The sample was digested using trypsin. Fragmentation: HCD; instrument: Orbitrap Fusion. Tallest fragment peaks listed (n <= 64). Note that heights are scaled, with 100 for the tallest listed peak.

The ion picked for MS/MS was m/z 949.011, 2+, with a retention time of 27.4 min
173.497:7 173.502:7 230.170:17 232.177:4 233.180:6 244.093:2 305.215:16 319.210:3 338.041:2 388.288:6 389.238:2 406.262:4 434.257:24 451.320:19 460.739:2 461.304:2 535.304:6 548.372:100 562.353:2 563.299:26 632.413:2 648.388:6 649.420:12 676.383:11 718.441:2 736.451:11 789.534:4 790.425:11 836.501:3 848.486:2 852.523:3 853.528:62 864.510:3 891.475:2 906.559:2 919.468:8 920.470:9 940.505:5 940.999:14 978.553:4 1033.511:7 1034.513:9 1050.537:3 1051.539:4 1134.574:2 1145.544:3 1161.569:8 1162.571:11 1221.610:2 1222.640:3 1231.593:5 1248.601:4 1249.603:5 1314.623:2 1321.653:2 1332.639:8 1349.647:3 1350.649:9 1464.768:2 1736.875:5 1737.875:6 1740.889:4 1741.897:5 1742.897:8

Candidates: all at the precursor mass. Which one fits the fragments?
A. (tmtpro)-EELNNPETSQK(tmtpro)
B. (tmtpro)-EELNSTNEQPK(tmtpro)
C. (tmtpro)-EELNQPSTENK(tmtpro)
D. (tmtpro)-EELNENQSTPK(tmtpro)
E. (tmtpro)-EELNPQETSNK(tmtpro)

Choice D ((tmtpro)-EELNENQSTPK(tmtpro)). Match counts for b and y ions: 6 for A, 8 for B, 6 for C, 15 for D and 6 for E.

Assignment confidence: very high
Explained peaks:
mz,ion
548.372,y2
563.299,b2
434.257,b1
451.320,y1
305.215,intact tag
649.420,y3
676.383,b3
736.451,y4
1162.571,b7 isotope
790.425,b4
920.470,b5 isotope
919.468,b5
1161.569,b7
1033.511,b6
648.388,a3
535.304,a2
940.505,prec-NH3 2+
1249.603,b8 isotope
978.553,y6
406.262,a1
1248.601,b8
864.510,y5
1349.647,b9
1321.653,a9
718.441,y4-H2O
891.475,a5
244.093,int. NE